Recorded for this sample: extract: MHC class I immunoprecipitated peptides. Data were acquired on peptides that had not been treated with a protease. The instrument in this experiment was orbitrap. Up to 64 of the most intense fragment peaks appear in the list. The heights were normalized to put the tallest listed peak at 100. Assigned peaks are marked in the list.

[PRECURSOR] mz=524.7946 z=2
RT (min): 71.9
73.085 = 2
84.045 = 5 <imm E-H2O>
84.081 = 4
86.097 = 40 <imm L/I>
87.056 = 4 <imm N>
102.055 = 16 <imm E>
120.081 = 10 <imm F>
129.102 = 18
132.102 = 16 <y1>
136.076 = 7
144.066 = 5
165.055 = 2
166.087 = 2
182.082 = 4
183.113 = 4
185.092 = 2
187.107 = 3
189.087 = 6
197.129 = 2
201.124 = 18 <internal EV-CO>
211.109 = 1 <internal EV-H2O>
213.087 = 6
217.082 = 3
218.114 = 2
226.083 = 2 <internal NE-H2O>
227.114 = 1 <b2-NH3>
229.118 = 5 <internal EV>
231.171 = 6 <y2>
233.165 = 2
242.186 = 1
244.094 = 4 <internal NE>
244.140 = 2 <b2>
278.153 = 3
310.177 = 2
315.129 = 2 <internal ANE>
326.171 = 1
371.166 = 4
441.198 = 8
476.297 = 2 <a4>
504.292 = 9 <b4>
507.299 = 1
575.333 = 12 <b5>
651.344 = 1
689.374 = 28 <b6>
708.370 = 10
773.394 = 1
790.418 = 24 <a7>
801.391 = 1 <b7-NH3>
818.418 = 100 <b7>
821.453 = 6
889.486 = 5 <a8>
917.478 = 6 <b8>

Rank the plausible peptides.
SRFLANEVL [0.99]

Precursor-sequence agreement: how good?
Calculated m/z: 524.7929; error: +3.2 ppm.